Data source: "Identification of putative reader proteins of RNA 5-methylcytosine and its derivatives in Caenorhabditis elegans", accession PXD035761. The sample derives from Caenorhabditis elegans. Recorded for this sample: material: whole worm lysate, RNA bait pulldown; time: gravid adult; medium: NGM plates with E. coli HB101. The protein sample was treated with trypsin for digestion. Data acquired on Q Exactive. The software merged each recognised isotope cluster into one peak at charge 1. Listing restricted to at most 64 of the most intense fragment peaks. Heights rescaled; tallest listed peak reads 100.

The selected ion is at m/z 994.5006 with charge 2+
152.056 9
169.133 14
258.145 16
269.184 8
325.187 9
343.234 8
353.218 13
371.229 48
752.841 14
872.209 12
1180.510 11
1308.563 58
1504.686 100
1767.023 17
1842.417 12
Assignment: ISLGLPVGAVMNC[Carbamidomethyl]ADNTGAK
Reliability: possible, 60%
Measured neutral mass: 1986.987 Da
Peak labels: y3-NH3 (258.15); internal-PVGA (325.19); a4 (343.23); b4-H2O (353.22); b4 (371.23); y15²⁺ (752.84); y11 (1180.51); y13 (1308.56); y15 (1504.69)